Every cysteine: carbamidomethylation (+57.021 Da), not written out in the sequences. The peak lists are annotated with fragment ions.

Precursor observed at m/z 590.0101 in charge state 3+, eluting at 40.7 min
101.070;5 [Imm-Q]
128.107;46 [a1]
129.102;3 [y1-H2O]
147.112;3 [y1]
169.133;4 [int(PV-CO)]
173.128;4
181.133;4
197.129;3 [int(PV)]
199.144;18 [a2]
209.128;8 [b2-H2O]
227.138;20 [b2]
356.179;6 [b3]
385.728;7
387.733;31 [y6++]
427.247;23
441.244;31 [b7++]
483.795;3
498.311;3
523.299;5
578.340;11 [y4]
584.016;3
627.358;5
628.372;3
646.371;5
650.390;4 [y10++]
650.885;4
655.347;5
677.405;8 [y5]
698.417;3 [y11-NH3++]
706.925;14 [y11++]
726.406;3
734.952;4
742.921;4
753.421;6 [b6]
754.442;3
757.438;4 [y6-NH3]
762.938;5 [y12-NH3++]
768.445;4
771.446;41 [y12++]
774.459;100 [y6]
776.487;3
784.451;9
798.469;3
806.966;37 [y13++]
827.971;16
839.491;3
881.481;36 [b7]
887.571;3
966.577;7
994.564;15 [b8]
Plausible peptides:
  [+42.0106]-LAEIRQQIPVFRQK (prob. 99%)
Modifications: acetylation on the N-terminus; Elemental formula: C80H134N24O21; Precursor mass error: -4.0 ppm; Backbone bonds with an ion: 10 of 13; Protein: Omega-amidase NIT2 (NIT2, Q9NQR4); Location: 251-264; Neutral mass: 1767.008 Da; Residues the ladder does not order: R5-Q6, F11-Q13

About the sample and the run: The sample was obtained from Homo sapiens. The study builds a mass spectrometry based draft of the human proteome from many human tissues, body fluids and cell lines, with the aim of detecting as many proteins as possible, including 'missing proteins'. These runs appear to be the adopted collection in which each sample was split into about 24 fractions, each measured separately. Proteins were digested with trypsin. Fragmentation mode: HCD.